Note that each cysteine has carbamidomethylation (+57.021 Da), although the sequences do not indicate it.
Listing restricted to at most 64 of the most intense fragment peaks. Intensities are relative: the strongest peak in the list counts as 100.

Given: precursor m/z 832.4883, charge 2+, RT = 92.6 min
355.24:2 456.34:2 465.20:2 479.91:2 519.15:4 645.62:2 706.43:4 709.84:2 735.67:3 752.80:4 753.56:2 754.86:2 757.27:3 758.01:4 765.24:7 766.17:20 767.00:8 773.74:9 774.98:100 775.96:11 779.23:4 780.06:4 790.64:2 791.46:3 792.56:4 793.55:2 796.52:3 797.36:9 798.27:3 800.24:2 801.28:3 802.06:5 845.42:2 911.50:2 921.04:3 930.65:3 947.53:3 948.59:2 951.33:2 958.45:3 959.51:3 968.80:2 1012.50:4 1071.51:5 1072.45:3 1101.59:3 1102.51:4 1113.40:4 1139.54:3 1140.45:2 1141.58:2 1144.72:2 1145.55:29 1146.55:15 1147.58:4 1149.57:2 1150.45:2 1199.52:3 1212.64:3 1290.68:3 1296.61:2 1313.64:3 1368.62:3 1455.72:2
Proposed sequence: DQLR[Label:13C(6)]PTQLLQNVAR[Label:13C(6)]
P(correct): 99%
Modifications: a heavy SILAC label on R4 and a heavy SILAC label on R14
Chemical formula: C58[13C]12H122N24O22
Theoretical neutral mass: 1662.9568 Da
Precursor error: +3.1 ppm
Matched intensity: 56%
Bonds covered: 8 of 13
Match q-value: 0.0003
Order not fixed by the main ion series: Q2-R4, P5-T6, V12-R14
Peaks accounted for:
465.20: y4
519.15: b4
706.43: y6
766.17: y13-H2O++
774.98: y13++
845.42: b7
947.53: y8
948.59: y8 M+1
958.45: b8
1071.51: b9
1072.45: b9 M+1
1145.55: y10
1146.55: y10 M+1
1199.52: b10
1290.68: y11-NH3
1296.61: b11-NH3
1313.64: b11
1455.72: a13

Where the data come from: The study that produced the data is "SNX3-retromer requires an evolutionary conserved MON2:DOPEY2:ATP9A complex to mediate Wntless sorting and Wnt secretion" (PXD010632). The analysed material came from Homo sapiens. The sample: strain: RPE-1; material: cell lysate; extract: GFP nanotrap immunoprecipitation; silac channels: GFP (light), GFP-SNX3 (medium), GFP-SNX12 (heavy). Enzymatic digestion was performed using trypsin. The measurements used LTQ Orbitrap Velos as the mass spectrometer and CID for fragmentation. The fragment scans are low resolution (about ±0.5 m/z).